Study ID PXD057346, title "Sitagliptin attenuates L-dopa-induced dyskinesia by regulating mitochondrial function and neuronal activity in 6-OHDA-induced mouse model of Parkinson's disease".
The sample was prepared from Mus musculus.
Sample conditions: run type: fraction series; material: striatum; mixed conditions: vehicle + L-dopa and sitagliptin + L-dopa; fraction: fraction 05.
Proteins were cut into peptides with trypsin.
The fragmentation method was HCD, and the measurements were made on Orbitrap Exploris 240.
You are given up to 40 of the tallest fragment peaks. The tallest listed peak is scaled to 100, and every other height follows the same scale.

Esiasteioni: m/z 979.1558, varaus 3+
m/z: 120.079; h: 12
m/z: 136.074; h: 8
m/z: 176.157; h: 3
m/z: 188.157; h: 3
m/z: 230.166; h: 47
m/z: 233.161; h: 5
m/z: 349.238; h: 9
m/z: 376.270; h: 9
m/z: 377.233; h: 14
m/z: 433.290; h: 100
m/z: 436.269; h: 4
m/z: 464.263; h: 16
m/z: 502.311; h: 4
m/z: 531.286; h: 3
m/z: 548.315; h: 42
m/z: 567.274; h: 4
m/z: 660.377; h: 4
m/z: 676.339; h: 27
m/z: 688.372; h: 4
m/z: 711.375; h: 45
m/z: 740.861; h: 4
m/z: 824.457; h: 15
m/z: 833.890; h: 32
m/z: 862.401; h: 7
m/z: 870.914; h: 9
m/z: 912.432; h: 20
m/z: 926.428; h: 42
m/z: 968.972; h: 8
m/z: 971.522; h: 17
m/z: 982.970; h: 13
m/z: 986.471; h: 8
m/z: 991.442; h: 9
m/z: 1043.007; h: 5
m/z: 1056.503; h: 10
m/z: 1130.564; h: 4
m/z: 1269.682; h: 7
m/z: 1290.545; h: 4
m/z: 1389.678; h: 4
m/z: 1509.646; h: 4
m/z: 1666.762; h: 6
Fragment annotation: y(1) (376.27); y(2) (433.29); y(3) (548.32); y(4) (711.38); y(5) (824.46); y(6) (971.52); y(9) (1269.68); y(19)++ (1130.56); b(1) (377.23); b(2) (464.26); b(4) (676.34); b(12)++ (740.86); b(14) (1666.76); b(14)++ (833.89); b(15)++ (862.40); b(16)++ (926.43); b(17)++ (982.97); b(18)++ (1056.50); y(3)-NH3 (531.29); b(7)-NH3 (986.47); b(8)-NH3++ (567.27); a(1) (349.24); a(2) (436.27); immonium F (120.08); immonium Y (136.07); intact tag (230.17)
Top hit: (tmt)-FSPDGNRFATASADGQIFIYDGK(tmt)
Reliability: 99%
Other possibilities: none in contention
Modifications: a TMT 6/10/11-plex tag on the N-terminus and a TMT 6/10/11-plex tag on K23 | Intensity explained: 86% | Bonds covered: 13 of 22 | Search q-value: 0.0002 | Neutral mass: 2934.446 Da